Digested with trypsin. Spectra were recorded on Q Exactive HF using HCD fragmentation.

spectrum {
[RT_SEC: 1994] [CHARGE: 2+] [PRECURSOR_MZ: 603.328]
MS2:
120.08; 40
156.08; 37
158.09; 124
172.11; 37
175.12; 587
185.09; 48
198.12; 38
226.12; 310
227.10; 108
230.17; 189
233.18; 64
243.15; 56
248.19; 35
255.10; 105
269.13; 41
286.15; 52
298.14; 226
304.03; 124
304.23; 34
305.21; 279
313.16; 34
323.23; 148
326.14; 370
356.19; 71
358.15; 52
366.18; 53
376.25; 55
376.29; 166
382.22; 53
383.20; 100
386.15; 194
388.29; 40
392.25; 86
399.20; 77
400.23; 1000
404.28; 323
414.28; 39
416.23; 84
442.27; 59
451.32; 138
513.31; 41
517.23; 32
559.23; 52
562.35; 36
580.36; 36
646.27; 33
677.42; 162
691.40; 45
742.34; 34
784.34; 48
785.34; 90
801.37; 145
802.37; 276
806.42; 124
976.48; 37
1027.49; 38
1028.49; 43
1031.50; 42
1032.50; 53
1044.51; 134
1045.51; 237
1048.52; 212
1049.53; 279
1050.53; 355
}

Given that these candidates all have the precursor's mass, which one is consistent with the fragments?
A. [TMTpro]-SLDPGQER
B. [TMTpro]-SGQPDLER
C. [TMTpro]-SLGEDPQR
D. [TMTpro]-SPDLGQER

(C)
The b and y ion matches total 2 for A, 2 for B, 6 for C and 2 for D.

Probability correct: 0.95
Peaks accounted for: 175.12 = y1, 400.23 = y3, 392.25 = b1, 562.35 = b3, 691.40 = b4, 806.42 = b5, 158.09 = y1-NH3, 286.15 = y2-NH3, 382.22 = y3-H2O, 383.20 = y3-NH3, 305.21 = intact tag